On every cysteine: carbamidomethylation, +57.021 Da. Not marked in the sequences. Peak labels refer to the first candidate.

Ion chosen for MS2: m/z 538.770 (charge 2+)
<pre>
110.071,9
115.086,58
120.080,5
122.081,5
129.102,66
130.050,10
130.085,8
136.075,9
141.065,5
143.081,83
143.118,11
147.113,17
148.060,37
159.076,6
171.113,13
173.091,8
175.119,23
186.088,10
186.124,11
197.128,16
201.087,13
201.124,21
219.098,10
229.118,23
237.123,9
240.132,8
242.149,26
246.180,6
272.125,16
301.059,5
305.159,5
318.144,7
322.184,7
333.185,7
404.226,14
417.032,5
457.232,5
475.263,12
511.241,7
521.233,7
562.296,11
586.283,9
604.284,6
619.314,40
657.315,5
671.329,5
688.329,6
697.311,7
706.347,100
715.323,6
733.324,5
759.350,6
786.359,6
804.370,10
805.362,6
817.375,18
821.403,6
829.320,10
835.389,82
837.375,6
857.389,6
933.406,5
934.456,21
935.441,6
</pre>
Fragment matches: y1 175.119 | y3 333.185 | y4 404.226 | y5 475.263 | y6 562.296 | y7 619.314 | y8 706.347 | y9 835.389 | y10 934.456 | b2 143.081 | b3 242.149 | y8-H2O 688.329 | y9-H2O 817.375 | a2 115.086 | internal-SA-H2O 141.065 | internal-AV-CO 143.118 | internal-SA 159.076 | internal-AV 171.113 | internal-VE-CO 201.124 | internal-VE 229.118
ID: AAVESGSAAASR (prob. 0.99)
Modified residues: none | Intensity explained: 57% | Bond coverage: 9 of 11 | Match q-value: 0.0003 | Order taken from the database: A10-S11

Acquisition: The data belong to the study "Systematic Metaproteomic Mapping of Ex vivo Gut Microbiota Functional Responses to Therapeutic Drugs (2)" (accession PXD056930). Sample conditions: organism: human gut metagenome; material: feces (ex vivo cultured gut microbiota). Protease: trypsin. Precursors were fragmented using HCD; instrument: Orbitrap Exploris 480.